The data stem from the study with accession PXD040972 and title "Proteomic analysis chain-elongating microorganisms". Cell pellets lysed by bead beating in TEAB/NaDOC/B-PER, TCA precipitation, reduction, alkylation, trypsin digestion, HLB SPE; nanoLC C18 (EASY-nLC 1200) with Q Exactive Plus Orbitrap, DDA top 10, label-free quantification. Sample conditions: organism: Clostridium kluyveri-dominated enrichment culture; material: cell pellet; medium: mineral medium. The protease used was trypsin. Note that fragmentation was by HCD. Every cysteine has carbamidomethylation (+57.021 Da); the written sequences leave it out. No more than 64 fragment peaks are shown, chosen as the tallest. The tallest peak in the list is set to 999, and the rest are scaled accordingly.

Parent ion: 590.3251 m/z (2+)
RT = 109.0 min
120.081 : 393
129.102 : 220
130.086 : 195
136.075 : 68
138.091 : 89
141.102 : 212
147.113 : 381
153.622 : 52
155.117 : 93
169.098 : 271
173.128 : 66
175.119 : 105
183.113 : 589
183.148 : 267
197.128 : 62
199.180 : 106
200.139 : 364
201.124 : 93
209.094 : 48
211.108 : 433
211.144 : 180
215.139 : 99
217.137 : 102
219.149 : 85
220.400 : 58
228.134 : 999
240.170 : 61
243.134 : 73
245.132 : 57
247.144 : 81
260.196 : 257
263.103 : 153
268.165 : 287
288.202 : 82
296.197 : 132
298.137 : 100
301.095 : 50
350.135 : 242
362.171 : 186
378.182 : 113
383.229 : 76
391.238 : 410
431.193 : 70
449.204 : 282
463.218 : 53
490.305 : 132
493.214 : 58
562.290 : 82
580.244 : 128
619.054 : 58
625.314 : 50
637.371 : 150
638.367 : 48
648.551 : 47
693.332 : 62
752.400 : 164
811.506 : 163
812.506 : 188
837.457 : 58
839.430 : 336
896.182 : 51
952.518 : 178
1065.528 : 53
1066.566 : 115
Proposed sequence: LNLSDFVMIK
Assignment confidence: high, 99%
Chemical formula: C54H90N12O15S
Theoretical neutral mass: 1178.6369 Da
Precursor mass error: -1.1 ppm
Explained intensity: 66%
Cleavages seen: 9 of 9
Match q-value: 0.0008
Neutral mass: 1178.636 Da
Stretches of unproven order: none
Fragment assignments: 147.113 y1+ +K; 260.196 y2+ +I; 391.238 y3+ +M; 490.305 y4+ +V; 637.371 y5+ +F; 752.400 y6+ +D; 839.430 y7+ +S; 952.518 y8+ +L; 1066.566 y9+ +N; 228.134 b2+ +LN; 129.102 y1-H2O+; 130.086 y1-NH3+; 211.108 b2-NH3+; 200.139 a2+; 173.128 internal-LS-CO; 183.113 internal-LS-H2O; 201.124 internal-LS; 217.137 internal-MI-CO; 219.149 internal-FV-CO; 245.132 internal-MI; 247.144 internal-FV; 263.103 internal-DF; 350.135 internal-SDF; 362.171 internal-DFV; 378.182 internal-FVM; 449.204 internal-SDFV; 463.218 internal-LSDF; 493.214 internal-DFVM; 120.081 Imm-F